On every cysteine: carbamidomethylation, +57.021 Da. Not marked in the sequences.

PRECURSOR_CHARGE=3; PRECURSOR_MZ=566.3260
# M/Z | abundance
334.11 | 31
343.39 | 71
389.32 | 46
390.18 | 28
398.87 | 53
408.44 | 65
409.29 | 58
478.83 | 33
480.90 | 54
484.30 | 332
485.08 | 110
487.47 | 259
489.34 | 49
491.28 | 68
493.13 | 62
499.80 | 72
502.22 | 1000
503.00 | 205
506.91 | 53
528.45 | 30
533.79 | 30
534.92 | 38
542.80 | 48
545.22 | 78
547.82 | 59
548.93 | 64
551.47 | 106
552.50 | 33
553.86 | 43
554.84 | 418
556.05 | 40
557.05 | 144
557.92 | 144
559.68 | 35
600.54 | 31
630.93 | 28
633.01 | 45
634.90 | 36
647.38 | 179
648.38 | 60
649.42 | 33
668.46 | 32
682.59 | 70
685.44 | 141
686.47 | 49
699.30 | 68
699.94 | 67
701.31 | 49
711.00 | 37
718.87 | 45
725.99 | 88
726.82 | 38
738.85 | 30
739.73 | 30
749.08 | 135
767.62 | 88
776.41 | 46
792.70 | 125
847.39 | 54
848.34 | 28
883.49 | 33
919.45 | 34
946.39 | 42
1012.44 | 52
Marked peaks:
| m/z | ion |
|---|---|
| 489.34 | y4 |
| 685.44 | y6 +PV |
| 633.01 | y11^2+ |
| 767.62 | y14^2+ +GIV |
| 334.11 | b3 +YGI |
| 699.30 | b6 +VHE |
| 883.49 | b8 +LA |
| 1012.44 | b9 +E |
| 554.84 | b10^2+ +P |
| 686.47 | y6 isotope |
Likeliest peptide: YGIVHELAEPVTLKK
Confidence: 0.99
Mods: none
Formula: C79H129N19O22
Precursor error: +0.1 ppm
Share of listed intensity explained: 17%
Bond coverage: 8 of 14
Protein: Calnexin (KP509_17G045700, A0A8T2SXH7)
Residues: 71-85
Taxon: Ceratopteris richardii
Neutral mass: 1695.956 Da
Order taken from the database: G2-I3, H5-E6, L7-A8, T12-K15

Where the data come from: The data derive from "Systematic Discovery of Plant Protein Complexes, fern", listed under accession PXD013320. Sample origin: Ceratopteris richardii. Sample details: run type: fraction series; material: frond extract; extract: native extract, size exclusion chromatography. The protease here was trypsin. The mass spectrometer used for acquisition was Orbitrap Fusion. Fragment m/z values are accurate only to about 0.5.